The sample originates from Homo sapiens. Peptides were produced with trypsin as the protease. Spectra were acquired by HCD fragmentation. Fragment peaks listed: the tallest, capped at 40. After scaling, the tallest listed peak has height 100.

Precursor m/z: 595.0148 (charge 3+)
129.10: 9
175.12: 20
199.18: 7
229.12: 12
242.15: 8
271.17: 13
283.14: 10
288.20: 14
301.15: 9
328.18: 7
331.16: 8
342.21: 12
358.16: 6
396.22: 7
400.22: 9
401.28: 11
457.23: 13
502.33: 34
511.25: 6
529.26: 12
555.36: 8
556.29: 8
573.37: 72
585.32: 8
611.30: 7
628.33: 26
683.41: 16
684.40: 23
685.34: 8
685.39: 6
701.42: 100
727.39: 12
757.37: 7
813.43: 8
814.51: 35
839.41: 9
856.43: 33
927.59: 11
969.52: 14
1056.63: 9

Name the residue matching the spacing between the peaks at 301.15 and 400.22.
The gap is 99.07, which matches valine (V), residue mass 99.07.

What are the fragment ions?
175.12 (y1), 288.20 (y2), 401.28 (y3), 502.33 (y4), 573.37 (y5), 701.42 (y6), 814.51 (y7), 927.59 (y8), 1056.63 (y9), 301.15 (b2), 400.22 (b3), 529.26 (b4), 628.33 (b5), 727.39 (b6), 856.43 (b7), 969.52 (b8), 271.17 (y2-NH3), 555.36 (y5-H2O), 683.41 (y6-H2O), 684.40 (y6-NH3), 342.21 (y6-H2O²⁺), 283.14 (b2-H2O), 511.25 (b4-H2O), 611.30 (b5-NH3), 839.41 (b7-NH3), 229.12 (internal-EV), 242.15 (internal-IQ), 328.18 (internal-VEV), 358.16 (internal-EVE), 457.23 (internal-EVEV)

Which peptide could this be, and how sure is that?
[Carbamyl]-KEVEVVEIIQATIIR
Chance of being right: 0.99

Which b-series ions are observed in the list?
b2, b3, b4, b5, b6, b7 and b8.

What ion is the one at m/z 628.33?
The ion b5 accounts for m/z 628.33: the first 5 residues (KEVEV), charge 1+.